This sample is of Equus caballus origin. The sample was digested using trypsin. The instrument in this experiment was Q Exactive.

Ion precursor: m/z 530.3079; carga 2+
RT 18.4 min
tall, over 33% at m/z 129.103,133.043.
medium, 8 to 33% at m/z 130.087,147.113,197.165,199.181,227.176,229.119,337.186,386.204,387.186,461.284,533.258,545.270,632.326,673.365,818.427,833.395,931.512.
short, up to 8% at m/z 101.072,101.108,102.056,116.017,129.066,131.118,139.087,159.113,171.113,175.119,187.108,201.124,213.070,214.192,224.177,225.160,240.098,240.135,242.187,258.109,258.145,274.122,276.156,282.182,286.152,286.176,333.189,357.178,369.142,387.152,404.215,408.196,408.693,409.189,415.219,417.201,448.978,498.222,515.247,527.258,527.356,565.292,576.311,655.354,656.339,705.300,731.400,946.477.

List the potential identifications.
{"KLSVVEQEK": 0.99}

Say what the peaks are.
Imm-Q 101.072
a(1) 101.108
Imm-E 102.056
y(1)-H2O 129.103
y(1)-NH3 130.087
y(1) 147.113
a(2) 214.192
b(2)-H2O 224.177
b(2)-NH3 225.160
b(2) 242.187
y(2)-H2O 258.145
y(2) 276.156
internal SVV 286.176
internal VEQ 357.178
internal EQE-H2O 369.142
y(3)-H2O 386.204
internal EQE 387.152
y(3)-NH3 387.186
y(3) 404.215
internal SVVE 415.219
y(4)-H2O 515.247
b(5) 527.356
y(4) 533.258
y(5) 632.326
y(6) 731.400
y(7) 818.427
y(8) 931.512

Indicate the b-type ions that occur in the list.
b2 and b5.

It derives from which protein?
phosphopyruvate hydratase (ENO1, A0A3Q2IEM4), residues 204 to 212.

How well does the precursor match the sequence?
Expected m/z 530.3059; deviation +3.8 ppm.

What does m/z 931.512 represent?
The annotation at m/z 931.512 is y(8), which stands for the last 8 residues (LSVVEQEK), charge 1+.